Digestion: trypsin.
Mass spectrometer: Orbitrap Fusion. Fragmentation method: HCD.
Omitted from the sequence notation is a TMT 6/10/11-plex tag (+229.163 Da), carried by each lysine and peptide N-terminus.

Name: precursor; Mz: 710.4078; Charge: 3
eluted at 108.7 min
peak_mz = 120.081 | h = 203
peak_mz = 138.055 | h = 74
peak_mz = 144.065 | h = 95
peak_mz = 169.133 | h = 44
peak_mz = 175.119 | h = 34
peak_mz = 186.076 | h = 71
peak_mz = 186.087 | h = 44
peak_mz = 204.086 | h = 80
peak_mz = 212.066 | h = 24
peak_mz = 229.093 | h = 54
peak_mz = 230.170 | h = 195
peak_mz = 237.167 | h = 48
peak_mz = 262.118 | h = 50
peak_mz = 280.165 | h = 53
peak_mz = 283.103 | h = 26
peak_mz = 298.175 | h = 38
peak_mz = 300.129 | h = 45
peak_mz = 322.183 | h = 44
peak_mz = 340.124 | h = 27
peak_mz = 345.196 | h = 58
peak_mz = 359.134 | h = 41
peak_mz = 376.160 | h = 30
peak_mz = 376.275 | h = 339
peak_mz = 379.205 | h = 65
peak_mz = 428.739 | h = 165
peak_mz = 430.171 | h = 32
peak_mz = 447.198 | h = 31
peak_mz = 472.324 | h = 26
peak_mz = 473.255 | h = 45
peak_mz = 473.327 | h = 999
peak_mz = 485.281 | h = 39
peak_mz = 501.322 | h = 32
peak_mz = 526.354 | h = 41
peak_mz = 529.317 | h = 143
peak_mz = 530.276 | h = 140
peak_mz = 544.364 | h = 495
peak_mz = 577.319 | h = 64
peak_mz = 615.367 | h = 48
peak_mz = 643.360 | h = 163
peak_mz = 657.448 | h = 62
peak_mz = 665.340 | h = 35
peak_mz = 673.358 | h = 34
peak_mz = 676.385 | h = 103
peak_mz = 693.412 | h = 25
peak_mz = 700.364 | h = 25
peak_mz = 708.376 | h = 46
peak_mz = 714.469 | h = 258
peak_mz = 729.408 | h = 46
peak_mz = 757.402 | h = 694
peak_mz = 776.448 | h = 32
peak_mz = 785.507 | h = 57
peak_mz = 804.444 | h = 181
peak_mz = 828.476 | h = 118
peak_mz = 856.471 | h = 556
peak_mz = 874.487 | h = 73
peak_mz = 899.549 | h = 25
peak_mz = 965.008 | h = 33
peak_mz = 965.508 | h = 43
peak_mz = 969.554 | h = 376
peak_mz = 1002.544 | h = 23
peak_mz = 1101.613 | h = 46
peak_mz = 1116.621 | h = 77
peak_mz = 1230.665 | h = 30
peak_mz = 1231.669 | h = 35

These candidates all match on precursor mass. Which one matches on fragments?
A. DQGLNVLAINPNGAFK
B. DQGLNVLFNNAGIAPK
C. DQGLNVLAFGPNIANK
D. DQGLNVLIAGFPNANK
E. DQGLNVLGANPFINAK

DQGLNVLFNNAGIAPK, labeled B. Tally of matched b and y ions: 8 for A, 17 for B, 8 for C, 8 for D and 8 for E.

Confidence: near certain
Annotated peaks:
120.081	imm. F
186.087	int(QG)
229.093	int(NN)
230.170	cleaved tag
237.167	y2(2+)
262.118	int(FN)
300.129	int(NNA)
345.196	b1
376.160	int(FNN)
376.275	y1
447.198	int(FNNA)
473.255	b2
473.327	y2
526.354	y3-18
530.276	b3
544.364	y3
615.367	a4
643.360	b4
657.448	y4
714.469	y5
729.408	a5
757.402	b5
785.507	y6
828.476	a6
856.471	b6
899.549	y7
969.554	b7
1116.621	b8
1230.665	b9
1231.669	b9+i